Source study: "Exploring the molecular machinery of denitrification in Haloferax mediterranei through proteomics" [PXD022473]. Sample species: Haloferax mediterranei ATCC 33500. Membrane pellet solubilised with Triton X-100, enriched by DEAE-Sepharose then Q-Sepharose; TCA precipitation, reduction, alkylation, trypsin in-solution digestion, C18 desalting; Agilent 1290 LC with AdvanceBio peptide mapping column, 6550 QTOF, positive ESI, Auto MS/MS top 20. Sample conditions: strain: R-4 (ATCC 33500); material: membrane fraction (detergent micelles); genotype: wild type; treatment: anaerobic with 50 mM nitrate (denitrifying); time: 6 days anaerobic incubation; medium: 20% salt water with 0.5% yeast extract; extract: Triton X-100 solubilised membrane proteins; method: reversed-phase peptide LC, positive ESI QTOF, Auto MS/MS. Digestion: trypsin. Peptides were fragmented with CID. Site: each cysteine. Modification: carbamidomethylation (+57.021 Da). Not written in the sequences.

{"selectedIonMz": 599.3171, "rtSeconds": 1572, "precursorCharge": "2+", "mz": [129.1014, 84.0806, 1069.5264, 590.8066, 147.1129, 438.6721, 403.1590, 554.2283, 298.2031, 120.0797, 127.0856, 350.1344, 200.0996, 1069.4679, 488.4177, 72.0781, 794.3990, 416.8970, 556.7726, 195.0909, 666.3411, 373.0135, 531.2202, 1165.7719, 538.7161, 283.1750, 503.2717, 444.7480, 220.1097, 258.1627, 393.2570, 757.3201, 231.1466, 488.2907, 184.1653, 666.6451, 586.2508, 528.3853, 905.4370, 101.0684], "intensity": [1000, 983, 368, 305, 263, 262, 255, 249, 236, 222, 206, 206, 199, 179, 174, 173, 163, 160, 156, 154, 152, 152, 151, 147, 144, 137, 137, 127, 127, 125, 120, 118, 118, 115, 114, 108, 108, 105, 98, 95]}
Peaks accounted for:
- 72.0781: imm V
- 84.0806: imm K-NH3
- 120.0797: imm F
- 129.1014: y1-H2O
- 147.1129: y1
- 258.1627: b2-H2O
- 350.1344: int(GYE)
- 590.8066: precursor-NH3^2
- 666.3411: y6
- 794.3990: y8
- 905.4370: y9-NH3
- 1069.5264: y10
Possible peptides:
  KFQAGYEAGVK (confidence 0.90)
Elemental formula: C55H84N14O16
Theoretical neutral mass: 1196.6190 Da
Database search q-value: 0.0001
Observed mass: 1196.620 Da